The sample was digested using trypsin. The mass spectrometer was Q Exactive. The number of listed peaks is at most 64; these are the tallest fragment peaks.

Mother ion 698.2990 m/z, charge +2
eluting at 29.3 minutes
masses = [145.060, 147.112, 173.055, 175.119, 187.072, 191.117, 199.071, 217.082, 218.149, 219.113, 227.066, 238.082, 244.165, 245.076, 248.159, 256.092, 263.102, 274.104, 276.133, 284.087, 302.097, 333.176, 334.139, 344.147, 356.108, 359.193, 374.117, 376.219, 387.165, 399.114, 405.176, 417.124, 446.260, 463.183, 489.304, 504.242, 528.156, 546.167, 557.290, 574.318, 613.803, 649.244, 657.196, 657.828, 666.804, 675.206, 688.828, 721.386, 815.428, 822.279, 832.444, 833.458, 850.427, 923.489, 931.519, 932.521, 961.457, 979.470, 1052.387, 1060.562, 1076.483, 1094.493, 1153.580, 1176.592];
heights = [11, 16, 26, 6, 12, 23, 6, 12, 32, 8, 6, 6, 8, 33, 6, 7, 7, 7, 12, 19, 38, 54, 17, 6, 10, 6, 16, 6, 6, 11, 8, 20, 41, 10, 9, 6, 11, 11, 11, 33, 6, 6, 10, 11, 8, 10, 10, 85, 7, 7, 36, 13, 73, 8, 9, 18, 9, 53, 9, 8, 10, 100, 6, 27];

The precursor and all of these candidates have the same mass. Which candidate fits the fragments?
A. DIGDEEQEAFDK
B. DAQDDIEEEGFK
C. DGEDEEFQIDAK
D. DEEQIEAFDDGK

It's C: DGEDEEFQIDAK. b and y ions matched in the spectrum: 1 for A, 2 for B, 15 for C and 3 for D.

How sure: very high, 99%
Assigned peaks: 1094.493 = y9, 721.386 = y6, 850.427 = y7, 333.176 = y3, 979.470 = y8, 446.260 = y4, 302.097 = b3, 245.076 = internal-ED, 574.318 = y5, 218.149 = y2, 173.055 = b2, 417.124 = b4, 284.087 = b3-18, 374.117 = internal-EDE, 147.112 = y1, 276.133 = internal-FQ, 187.072 = internal-GE, 217.082 = internal-ED-28, 145.060 = a2, 557.290 = y5-17, 528.156 = b5-18, 546.167 = b5, 399.114 = b4-18, 657.196 = b6-18, 356.108 = internal-EDE-18, 1076.483 = y9-18, 675.206 = b6, 961.457 = y8-18, 405.176 = internal-EFQ, 822.279 = b7, 274.104 = a3, 387.165 = internal-EFQ-18, 227.066 = internal-ED-18, 504.242 = internal-FQID